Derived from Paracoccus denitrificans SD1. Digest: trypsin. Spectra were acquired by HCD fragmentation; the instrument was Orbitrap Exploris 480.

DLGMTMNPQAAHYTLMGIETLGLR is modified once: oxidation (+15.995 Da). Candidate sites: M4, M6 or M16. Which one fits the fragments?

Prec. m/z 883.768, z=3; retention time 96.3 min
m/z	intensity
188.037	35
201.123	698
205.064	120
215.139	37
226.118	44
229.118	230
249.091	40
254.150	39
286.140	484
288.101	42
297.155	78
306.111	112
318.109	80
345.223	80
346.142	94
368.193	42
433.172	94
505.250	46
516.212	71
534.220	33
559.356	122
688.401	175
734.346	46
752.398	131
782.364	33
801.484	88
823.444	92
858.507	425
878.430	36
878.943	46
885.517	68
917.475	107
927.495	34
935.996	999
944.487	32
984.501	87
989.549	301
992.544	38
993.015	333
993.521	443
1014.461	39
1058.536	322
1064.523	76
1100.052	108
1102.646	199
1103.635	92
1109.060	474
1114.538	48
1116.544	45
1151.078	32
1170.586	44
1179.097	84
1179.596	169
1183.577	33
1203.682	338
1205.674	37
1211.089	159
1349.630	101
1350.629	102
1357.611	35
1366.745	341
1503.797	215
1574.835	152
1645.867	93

DLGM[Oxidation]TMNPQAAHYTLMGIETLGLR, with M4 as the site. Fits M4, not M6: b4 at 433.172, y19^2 at 1058.536 and y20^2 at 1109.060. On the basis of y17^2 at 935.996, y20^2 at 1109.060 and y12 at 1366.745, the site that fits is M4, not M16.

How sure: confident, 99%
Fragment ions: 201.12 is a2, 205.06 is int. GM[Oxidation], 215.14 is int. TL, 226.12 is int. PQ, 229.12 is b2, 249.09 is int. M[Oxidation]T, 286.14 is b3, 288.10 is int. GM[Oxidation]T-18, 297.16 is int. PQA, 306.11 is int. GM[Oxidation]T, 345.22 is y3, 368.19 is int. PQAA, 433.17 is b4, 505.25 is int. PQAAH, 516.21 is b5-18, 534.22 is b5, 559.36 is y5, 688.40 is y6, 752.40 is y13^2, 801.48 is y7, 823.44 is y15^2, 858.51 is y8, 878.94 is y16-17^2, 927.50 is y17-17^2, 936.00 is y17^2, 984.50 is y18-17^2, 989.55 is y9, 993.02 is y18^2, 993.52 is y18^2 M+1, 1058.54 is y19^2, 1100.05 is y20-18^2, 1102.65 is y10, 1109.06 is y20^2, 1179.10 is y22-64^2, 1179.60 is y22-64^2 M+1, 1203.68 is y11, 1211.09 is y22^2, 1366.75 is y12, 1503.80 is y13, 1574.84 is y14, 1645.87 is y15